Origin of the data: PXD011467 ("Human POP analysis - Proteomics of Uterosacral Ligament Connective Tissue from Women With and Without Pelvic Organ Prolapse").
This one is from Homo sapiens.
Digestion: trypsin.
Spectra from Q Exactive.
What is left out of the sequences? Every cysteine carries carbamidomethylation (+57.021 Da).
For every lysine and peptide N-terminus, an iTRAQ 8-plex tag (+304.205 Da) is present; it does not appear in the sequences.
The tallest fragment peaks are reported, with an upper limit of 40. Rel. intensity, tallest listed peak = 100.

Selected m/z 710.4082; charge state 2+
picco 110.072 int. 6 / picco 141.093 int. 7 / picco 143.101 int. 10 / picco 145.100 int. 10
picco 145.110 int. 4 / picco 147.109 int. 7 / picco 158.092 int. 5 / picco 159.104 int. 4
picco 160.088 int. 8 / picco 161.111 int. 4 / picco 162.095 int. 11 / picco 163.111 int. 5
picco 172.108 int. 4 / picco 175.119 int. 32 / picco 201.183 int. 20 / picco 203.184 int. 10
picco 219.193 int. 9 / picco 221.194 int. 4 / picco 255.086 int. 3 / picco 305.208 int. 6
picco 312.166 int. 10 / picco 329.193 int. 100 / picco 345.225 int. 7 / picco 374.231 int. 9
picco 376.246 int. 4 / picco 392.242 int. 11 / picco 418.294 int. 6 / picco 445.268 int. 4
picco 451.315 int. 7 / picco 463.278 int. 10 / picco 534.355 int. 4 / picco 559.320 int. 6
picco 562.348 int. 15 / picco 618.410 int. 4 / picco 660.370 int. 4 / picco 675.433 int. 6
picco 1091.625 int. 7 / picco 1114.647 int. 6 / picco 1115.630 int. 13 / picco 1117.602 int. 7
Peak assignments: 175.119 [y1], 329.193 [y3], 392.242 [b1], 463.278 [b2], 562.348 [b3], 675.433 [b4], 1091.625 [b8], 158.092 [y1-NH3], 312.166 [y3-NH3], 445.268 [b2-H2O], 534.355 [a3]
Best hit: SAVITSLDPGR
Confidence: secure
PTMs: only the fixed ones | Precursor error: -1.2 ppm | Explained intensity: 50% | Neutral mass: 1418.802 Da | Residues whose order the peaks leave open: T5-D8, P9-G10